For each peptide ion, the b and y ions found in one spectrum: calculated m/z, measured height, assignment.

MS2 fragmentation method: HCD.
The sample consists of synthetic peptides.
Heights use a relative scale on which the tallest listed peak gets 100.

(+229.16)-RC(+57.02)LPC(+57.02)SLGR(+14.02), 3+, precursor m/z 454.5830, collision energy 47
189.135 100 y1
193.639 49 b1++
246.156 24 y2
273.655 31 b2++
330.197 15 b3++
352.181 3 y6++
359.240 16 y3
378.723 7 b4++
386.271 46 b1
446.272 44 y4
458.738 16 b5++
546.302 5 b2
606.303 47 y5
659.386 4 b3
703.356 45 y6
816.440 4 y7
976.470 7 y8

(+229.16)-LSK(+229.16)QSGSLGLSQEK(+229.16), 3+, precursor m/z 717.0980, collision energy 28
343.254 19 b1
360.708 5 y4++
376.276 41 y1
394.276 16 b3++
458.305 18 b4++
501.821 20 b5++
505.318 28 y2
530.332 17 b6++
573.848 44 b7++
630.390 64 b8++
633.377 32 y3
658.901 76 b9++
715.443 100 b10++
720.409 84 y4
758.959 37 b11++
822.988 27 b12++
833.493 14 y5
860.504 5 y12++
887.509 35 b13++
890.514 40 y6
904.020 29 y13++
1003.599 12 y7
1147.652 11 y9
1234.684 7 y10

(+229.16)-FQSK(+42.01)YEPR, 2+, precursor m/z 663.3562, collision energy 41
175.119 34 y1
272.172 100 y2
377.239 16 b1
505.297 11 b2
592.329 12 b3
762.435 11 b4
821.415 2 y6
925.498 4 b5
949.474 1 y7
1054.541 2 b6